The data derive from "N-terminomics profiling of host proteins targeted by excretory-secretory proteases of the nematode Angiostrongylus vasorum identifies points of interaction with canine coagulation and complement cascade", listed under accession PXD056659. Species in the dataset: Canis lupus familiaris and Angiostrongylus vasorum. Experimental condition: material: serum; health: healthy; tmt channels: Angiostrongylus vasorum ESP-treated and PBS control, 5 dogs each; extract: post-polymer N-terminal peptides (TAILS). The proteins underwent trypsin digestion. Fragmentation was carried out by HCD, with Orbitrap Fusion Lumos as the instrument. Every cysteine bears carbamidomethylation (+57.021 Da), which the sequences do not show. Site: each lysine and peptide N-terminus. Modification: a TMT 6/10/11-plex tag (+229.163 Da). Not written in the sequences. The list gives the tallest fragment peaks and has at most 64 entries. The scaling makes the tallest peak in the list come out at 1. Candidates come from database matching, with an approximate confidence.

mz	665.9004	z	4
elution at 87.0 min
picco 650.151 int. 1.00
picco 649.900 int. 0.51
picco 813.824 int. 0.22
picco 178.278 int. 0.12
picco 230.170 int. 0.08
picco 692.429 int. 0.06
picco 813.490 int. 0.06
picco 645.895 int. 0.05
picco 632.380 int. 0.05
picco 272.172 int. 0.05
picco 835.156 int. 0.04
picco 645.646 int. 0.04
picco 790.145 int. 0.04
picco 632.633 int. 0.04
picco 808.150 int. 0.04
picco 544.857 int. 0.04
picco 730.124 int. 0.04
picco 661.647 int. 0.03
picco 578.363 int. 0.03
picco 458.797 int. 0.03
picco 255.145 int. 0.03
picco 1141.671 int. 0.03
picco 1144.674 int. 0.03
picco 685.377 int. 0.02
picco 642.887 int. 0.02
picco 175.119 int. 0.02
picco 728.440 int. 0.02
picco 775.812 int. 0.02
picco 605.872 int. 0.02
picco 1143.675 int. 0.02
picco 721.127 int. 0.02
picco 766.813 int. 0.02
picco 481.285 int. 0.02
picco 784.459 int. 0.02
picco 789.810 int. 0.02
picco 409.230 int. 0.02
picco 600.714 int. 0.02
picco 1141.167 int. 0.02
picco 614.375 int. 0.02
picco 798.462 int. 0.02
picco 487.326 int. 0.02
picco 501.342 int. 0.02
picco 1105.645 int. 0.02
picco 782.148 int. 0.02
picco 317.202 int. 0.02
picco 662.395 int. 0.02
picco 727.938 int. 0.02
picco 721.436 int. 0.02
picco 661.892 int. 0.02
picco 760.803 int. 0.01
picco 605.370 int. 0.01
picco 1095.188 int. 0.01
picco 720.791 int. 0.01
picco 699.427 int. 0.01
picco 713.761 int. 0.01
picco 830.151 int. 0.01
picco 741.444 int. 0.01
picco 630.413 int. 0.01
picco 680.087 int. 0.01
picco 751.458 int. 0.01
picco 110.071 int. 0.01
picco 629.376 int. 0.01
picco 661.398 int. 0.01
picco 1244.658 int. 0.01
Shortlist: {"SIEKISM[Oxidation]LEKIYIHPR": "90%"}
Molecular formula: C113[13C]12H209N26[15N]3O31S; Theoretical neutral mass: 2659.5704 Da; Precursor error: +0.8 ppm; Matched intensity: 59%; Cleavages seen: 11 of 15; Order taken from the database: I2-K4, I5-M7
Peak labels: 175.12 y(1) | 272.17 y(2) | 409.23 y(3) | 685.38 y(5) | 798.46 y(6) | 578.36 y(7)^2 | 642.89 y(8)^2 | 699.43 y(9)^2 | 317.20 b(1) | 458.80 b(4)^2 | 713.76 b(12)^3 | 751.46 b(13)^3 | 255.15 y(2)-NH3 | 649.90 prec-CH4SO^4 | 661.40 prec-H2O^4 | 661.65 prec-NH3^4 | 110.07 immonium H | 230.17 tag ion | 650.15 prec-CH4SO^4 isotope | 661.89 prec-NH3^4 isotope